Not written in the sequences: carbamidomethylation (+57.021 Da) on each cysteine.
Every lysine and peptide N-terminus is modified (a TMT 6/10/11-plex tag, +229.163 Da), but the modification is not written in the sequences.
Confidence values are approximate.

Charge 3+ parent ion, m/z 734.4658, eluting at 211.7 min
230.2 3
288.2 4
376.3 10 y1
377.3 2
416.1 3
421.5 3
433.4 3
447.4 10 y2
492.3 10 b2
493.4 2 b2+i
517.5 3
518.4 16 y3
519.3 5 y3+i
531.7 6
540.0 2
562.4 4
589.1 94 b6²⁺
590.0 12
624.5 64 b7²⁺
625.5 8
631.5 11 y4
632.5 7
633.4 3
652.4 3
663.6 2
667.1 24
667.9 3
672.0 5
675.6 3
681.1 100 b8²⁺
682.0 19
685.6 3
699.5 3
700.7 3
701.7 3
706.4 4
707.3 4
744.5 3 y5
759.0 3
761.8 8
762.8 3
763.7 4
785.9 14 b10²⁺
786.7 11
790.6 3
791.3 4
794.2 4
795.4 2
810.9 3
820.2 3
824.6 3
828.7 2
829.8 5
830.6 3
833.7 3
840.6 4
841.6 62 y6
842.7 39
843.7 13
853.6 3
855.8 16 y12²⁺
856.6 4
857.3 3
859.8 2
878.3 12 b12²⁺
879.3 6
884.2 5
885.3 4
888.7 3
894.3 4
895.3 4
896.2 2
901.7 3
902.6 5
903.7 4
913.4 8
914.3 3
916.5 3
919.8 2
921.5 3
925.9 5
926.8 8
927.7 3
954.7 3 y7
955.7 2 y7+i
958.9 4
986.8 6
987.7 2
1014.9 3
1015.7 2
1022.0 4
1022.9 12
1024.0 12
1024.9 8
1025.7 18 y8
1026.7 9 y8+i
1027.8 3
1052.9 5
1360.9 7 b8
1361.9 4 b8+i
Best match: FDIKVDAIPLLAAK (99%)
Modified residues: only the fixed ones
Elemental formula: C96[13C]12H180N19[15N]3O25
Calculated mass: 2200.3804 Da
Error: -2.2 ppm
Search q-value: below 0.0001
Protein: Nebulin (Neb, A0A571BF58)
Neutral mass: 2200.376 Da
Order not fixed by the main ion series: F1-D2, I3-D6

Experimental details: Sample from Mus musculus. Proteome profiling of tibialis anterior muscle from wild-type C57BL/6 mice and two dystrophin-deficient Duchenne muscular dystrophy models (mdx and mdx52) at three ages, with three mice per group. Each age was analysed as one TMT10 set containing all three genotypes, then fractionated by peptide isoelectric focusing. Enzyme used for proteolysis: trypsin. The spectra come from Q Exactive, and fragmentation was by CID. Low-resolution MS/MS; allow 0.5 m/z on fragment masses.